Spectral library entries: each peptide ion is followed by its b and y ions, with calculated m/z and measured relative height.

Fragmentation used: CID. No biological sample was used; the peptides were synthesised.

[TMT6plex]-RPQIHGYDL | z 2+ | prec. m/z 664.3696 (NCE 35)
386.271 [4] b1, 423.211 [2] y7 2+, 431.266 [9] b5 2+, 459.777 [9] b6 2+
541.309 [14] b7 2+, 598.822 [100] b8 2+, 604.273 [5] y5, 611.383 [2] b3
724.467 [4] b4, 861.526 [2] b5, 942.468 [5] y8

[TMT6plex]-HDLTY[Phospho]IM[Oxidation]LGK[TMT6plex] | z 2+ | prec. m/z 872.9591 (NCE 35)
367.229 [16] b1, 376.276 [100] y1, 433.297 [34] y2, 470.212 [3] b5 2+
482.256 [91] b2, 525.269 [2] y6 2+, 546.381 [16] y3, 575.793 [4] y7 2+
595.340 [17] b3, 600.272 [2] b7 2+, 632.335 [1] y8 2+, 656.814 [3] b8 2+
685.325 [4] b9 2+, 689.848 [4] y9 2+, 693.417 [19] y4, 696.388 [10] b4
806.501 [23] y5, 939.417 [9] b5, 1049.530 [9] y6, 1052.502 [23] b6
1150.578 [16] y7, 1199.537 [41] b7, 1263.662 [50] y8, 1312.621 [13] b8
1369.642 [41] b9, 1378.689 [13] y9

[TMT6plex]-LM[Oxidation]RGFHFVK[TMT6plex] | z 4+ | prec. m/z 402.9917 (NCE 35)
311.710 [8] y3 2+, 329.851 [10] b6 3+, 376.276 [73] y1, 378.874 [25] b7 3+
411.897 [10] b8 3+, 425.744 [2] b5 2+, 475.344 [32] y2, 494.273 [100] b6 2+
567.808 [19] b7 2+, 622.413 [3] y3

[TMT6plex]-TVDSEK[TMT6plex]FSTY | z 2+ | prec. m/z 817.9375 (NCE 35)
331.218 [13] b1, 430.286 [9] b2, 545.313 [100] b3, 559.827 [24] b6 2+
632.345 [6] b4, 633.361 [35] b7 2+, 676.877 [27] b8 2+, 727.401 [49] b9 2+
761.388 [18] b5, 874.487 [21] y5, 1003.530 [5] y6, 1090.562 [100] y7
1118.646 [2] b6, 1205.589 [18] y8, 1304.657 [13] y9

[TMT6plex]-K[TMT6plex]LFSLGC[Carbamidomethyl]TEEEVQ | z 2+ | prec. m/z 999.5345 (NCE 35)
587.428 [3] b1, 633.273 [3] y5, 683.402 [2] b8 2+, 700.512 [3] b2
734.320 [2] y6, 747.923 [12] b9 2+, 812.444 [24] b10 2+, 847.581 [5] b3
876.966 [100] b11 2+, 926.500 [41] b12 2+, 934.613 [3] b4, 1047.697 [5] b5
1104.718 [2] b6, 1264.749 [2] b7, 1365.797 [1] b8, 1494.839 [2] b9
1623.882 [1] b10, 1752.924 [1] b11

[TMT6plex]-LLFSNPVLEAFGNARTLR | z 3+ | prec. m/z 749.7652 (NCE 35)
288.203 [3] y2, 343.254 [23] b1, 389.251 [6] y3, 394.230 [8] y7 2+
456.338 [22] b2, 467.764 [3] y8 2+, 503.283 [49] y9 2+, 567.804 [6] y10 2+
603.407 [19] b3, 624.346 [4] y11 2+, 673.881 [1] y12 2+, 690.439 [12] b4
722.407 [24] y13 2+, 730.432 [6] y6, 779.428 [9] y14 2+, 787.453 [9] y7
804.482 [79] b5, 822.944 [26] y15 2+, 896.479 [55] y16 2+, 901.534 [4] b6
930.022 [17] b15 2+, 934.522 [5] y8, 953.021 [100] y17 2+, 980.546 [12] b16 2+
1000.603 [23] b7, 1005.559 [5] y9, 1037.088 [90] b17 2+, 1113.687 [3] b8
1134.601 [4] y10, 1242.729 [17] b9, 1247.686 [3] y11, 1313.767 [4] b10
1443.807 [1] y13

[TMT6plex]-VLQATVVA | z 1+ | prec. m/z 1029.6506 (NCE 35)
329.239 [3] b1, 442.323 [6] b2, 570.381 [14] b3, 641.418 [17] b4
742.466 [33] b5, 841.534 [76] b6, 940.603 [100] b7